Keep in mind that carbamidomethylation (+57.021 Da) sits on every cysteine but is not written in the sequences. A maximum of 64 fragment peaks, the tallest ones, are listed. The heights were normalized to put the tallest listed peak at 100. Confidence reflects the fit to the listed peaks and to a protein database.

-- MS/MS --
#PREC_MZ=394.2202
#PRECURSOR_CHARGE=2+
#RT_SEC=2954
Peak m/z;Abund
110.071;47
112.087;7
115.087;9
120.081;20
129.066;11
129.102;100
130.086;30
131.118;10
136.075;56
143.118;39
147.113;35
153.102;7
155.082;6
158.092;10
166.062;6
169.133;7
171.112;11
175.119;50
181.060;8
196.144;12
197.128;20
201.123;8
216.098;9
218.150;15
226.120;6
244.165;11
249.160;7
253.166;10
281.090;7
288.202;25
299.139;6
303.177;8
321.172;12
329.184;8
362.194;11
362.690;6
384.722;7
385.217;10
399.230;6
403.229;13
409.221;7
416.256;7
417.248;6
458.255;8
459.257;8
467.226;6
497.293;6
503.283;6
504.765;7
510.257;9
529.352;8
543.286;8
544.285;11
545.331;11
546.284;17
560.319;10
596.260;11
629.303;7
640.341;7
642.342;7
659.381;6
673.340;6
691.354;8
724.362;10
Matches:
* AGISTNPK, probability 98%
Calculated monoisotopic mass: 786.4236 Da
Share of listed intensity explained: 28%
Backbone bonds with an ion: 5 of 7
Species: Mus musculus
Neutral mass: 786.426 Da
Order not shown by the fragments: A1-G2, T5-N6
Ion assignments: y1 (147.113), y2 (244.165), y4 (459.257), y5 (546.284), y6 (659.381), b2 (129.066), b4 (329.184), y1-H2O (129.102), y1-NH3 (130.086), y6-NH3 (642.342), parent-H2O²⁺ (385.217)

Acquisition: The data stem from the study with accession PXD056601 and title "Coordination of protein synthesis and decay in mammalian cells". Sample origin: Mus musculus. The enzyme used for digestion was trypsin. Mass spectrometer: Orbitrap Exploris 480. Fragmentation method: HCD.